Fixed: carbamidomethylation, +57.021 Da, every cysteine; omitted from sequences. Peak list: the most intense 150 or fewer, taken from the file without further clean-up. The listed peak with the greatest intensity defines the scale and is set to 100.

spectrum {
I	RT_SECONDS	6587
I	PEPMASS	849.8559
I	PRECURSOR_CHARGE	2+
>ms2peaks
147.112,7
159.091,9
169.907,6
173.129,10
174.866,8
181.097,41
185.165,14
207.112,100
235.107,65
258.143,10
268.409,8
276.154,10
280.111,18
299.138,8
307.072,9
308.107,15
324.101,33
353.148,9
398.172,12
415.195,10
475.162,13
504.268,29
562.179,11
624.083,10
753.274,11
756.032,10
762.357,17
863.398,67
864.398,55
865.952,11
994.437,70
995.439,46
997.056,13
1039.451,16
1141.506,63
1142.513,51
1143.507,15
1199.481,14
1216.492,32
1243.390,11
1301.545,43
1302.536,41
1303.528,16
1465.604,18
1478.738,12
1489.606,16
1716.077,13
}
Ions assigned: 147.11 -> y(1); 207.11 -> a(2); 235.11 -> b(2); 258.14 -> y(2)-H2O; 276.15 -> y(2); 280.11 -> internal CF-CO; 308.11 -> internal CF; 324.10 -> internal YC; 398.17 -> b(3); 475.16 -> internal TEED; 504.27 -> y(4); 762.36 -> y(6); 863.40 -> y(7); 864.40 -> y(7) isotope; 994.44 -> y(8); 995.44 -> y(8) isotope; 1141.51 -> y(9); 1142.51 -> y(9) isotope; 1143.51 -> y(9) 2nd isotope; 1301.55 -> y(10)
Peptide: AYYCFMTEEDIEK [almost certain]
Modifications: only the fixed ones
Monoisotopic mass: 1697.6953 Da
Cleavages seen: 9 of 12
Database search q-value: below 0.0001
From protein: Glutamate--tRNA ligase (gltX, Q6MKR6)
Position in protein: 114-126
Species: Bdellovibrio bacteriovorus
Observed mass: 1697.697 Da
Residues the ladder does not order: A1-Y2, D10-I11

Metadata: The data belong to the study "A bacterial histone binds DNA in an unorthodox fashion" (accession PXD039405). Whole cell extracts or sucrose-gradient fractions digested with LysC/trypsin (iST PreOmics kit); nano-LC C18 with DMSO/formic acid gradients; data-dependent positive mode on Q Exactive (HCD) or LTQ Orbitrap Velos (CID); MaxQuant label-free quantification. Recorded for this sample: organism: Bdellovibrio bacteriovorus; material: cells; extract: whole cell extract; method: Q Exactive, HCD, 120 min gradient. The enzyme used for digestion was trypsin. Frag. method: HCD.